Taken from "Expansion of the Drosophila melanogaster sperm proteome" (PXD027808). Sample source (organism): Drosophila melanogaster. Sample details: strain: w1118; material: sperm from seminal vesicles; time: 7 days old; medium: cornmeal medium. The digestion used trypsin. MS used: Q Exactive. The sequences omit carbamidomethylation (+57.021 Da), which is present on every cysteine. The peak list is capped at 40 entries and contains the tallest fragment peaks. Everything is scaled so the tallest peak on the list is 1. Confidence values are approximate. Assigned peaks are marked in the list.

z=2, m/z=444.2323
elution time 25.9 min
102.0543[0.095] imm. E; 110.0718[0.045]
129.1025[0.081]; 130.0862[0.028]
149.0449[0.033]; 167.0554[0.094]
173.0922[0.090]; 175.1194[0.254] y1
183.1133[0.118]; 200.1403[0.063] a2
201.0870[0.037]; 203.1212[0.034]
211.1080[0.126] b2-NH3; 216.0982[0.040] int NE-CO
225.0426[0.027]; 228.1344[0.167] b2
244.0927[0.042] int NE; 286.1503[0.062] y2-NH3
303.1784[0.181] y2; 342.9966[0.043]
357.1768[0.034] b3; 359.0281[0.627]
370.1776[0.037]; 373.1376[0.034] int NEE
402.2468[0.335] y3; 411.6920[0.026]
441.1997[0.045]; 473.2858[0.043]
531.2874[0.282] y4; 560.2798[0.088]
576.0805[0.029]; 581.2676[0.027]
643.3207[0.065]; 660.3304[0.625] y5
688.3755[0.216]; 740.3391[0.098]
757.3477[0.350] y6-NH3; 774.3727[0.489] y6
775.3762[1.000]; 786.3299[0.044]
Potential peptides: {"INEEVQR": 0.99}
Modified residues: none
Elemental formula: C36H62N12O14
Share of listed intensity explained: 52%
Bond coverage: 6 of 6
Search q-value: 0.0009
Protein: AT09889p (BG:DS02252.1, Q9V3B1)
Protein positions: 204-210
Protein's organism: Drosophila melanogaster
Observed mass: 886.450 Da